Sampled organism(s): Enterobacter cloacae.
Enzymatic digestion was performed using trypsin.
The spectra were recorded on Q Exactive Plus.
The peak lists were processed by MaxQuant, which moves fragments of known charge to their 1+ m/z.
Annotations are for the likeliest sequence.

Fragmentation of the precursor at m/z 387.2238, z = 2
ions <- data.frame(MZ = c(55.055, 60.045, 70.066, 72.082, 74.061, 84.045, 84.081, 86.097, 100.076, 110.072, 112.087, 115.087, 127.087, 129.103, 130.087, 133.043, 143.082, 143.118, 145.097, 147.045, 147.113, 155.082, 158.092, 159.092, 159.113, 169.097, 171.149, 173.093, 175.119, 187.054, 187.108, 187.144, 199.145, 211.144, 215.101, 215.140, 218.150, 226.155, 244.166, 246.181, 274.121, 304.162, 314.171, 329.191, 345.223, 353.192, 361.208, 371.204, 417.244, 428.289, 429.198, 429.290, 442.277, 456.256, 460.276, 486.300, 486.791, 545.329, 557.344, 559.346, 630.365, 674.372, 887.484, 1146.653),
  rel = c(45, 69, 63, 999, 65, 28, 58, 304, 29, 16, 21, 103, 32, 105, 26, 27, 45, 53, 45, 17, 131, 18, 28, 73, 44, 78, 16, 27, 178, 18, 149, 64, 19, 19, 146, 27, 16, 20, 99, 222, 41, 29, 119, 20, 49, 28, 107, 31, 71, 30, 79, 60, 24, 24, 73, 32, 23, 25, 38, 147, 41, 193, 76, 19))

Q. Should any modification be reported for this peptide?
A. Nope.

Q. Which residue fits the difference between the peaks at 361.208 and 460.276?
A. Between the peaks lies a gap of 99.068, matching valine (V), for which the residue mass is 99.068.

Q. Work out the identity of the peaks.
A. 72.08 -> V immonium, 84.08 -> K-NH3 immonium, 129.10 -> y(1)-H2O, 130.09 -> y(1)-NH3, 147.11 -> y(1), 171.15 -> int. VV-CO, 187.11 -> a(2), 199.15 -> int. VV, 215.10 -> b(2), 246.18 -> y(2), 314.17 -> b(3), 361.21 -> y(3), 429.20 -> int. DVVD, 460.28 -> y(4), 559.35 -> y(5), 674.37 -> y(6)

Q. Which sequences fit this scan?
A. VDVVDVK
How sure: firm
Other possibilities: none

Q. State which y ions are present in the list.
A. y1, y2, y3, y4, y5 and y6.

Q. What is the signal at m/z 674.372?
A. The identity of the m/z 674.372 peak is y(6): the last 6 residues (DVVDVK), charge 1+.

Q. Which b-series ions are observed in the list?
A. b2 and b3.

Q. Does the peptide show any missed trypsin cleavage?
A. The peptide contains none.